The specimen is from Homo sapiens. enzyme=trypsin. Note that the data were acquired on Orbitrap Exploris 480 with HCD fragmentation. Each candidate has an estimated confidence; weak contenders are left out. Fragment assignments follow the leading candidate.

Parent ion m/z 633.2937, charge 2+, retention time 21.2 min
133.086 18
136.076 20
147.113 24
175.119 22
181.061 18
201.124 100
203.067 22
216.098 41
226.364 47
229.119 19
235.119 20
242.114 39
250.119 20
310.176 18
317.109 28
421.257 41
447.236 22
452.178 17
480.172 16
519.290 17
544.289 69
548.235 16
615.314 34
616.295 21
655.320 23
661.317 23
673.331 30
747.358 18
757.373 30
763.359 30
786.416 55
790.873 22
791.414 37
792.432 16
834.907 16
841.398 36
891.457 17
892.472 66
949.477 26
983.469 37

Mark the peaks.
147.11 = y1 +K, 310.18 = y2 +Y, 447.24 = y3 +H, 544.29 = y4 +P, 673.33 = y5 +E, 786.42 = y6 +I, 949.48 = y7 +Y, 203.07 = b2 +SD, 317.11 = b3 +N, 480.17 = b4 +Y, 655.32 = y5-H2O, 452.18 = a4, 136.08 = imm(Y)

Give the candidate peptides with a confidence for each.
SDNYIEPHYK
Probability: 0.99

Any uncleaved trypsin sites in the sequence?
None.